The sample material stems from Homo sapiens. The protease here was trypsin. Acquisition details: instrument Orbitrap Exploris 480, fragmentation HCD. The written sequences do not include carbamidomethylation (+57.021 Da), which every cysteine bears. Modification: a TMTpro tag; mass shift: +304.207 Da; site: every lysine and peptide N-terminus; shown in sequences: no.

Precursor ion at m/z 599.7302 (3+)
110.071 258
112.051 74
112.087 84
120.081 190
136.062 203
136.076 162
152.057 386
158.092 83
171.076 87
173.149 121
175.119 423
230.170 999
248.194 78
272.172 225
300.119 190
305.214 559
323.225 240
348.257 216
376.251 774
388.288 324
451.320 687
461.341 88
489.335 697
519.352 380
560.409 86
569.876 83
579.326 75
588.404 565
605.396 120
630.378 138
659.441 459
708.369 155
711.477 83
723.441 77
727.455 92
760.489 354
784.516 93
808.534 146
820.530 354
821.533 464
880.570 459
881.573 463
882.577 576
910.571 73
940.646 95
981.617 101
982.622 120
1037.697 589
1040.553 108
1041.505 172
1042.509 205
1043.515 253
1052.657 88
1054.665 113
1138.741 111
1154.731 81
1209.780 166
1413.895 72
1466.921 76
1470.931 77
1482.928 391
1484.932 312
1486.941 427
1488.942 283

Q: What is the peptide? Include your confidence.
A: ALVATPGKK
How sure: 0.99

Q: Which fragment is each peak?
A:
* 451.320 = y1+
* 940.646 = y3+
* 1037.697 = y4+
* 519.352 = y4++
* 1138.741 = y5+
* 569.876 = y5++
* 1209.780 = y6+
* 605.396 = y6++
* 711.477 = y8++
* 376.251 = b1+
* 489.335 = b2+
* 588.404 = b3+
* 659.441 = b4+
* 760.489 = b5+
* 348.257 = a1+
* 461.341 = a2+
* 560.409 = a3+
* 305.214 = cleaved tag